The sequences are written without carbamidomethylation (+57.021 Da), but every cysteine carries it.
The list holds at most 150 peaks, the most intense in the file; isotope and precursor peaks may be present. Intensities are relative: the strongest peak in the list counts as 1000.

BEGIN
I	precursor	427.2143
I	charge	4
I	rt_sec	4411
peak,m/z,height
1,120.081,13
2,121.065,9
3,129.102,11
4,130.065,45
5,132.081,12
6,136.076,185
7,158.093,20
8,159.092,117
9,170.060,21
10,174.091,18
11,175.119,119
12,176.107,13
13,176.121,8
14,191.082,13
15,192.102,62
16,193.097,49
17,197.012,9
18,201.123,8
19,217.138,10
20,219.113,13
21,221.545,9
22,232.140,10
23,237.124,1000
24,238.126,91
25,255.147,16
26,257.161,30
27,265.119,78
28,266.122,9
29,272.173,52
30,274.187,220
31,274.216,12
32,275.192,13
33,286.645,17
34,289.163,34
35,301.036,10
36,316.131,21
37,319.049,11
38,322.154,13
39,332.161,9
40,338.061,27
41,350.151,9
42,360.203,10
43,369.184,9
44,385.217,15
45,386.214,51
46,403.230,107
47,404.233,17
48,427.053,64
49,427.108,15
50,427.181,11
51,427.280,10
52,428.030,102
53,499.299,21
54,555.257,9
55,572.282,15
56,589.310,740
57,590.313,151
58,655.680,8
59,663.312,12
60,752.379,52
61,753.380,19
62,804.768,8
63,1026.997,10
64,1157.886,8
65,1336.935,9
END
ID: TRHHMMLDGQINPR
Estimated probability: 0.90
PTMs: none | Formula: C70H116N26O20S2 | Error: -1.2 ppm | Matched intensity: 8% | Bonds covered: 5 of 13
Fragment annotation:
158.093	y1-NH3
175.119	y1
176.121	y1 M+1
255.147	y2-NH3
272.173	y2
332.161	b5++
369.184	y3-NH3
386.214	y3
499.299	y4
663.312	b5

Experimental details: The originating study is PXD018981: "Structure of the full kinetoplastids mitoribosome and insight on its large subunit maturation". Species in the dataset: Leishmania tarentolae and Trypanosoma cruzi cruzi. Enzymatic digestion was performed using trypsin. Instrument for these spectra: Q Exactive.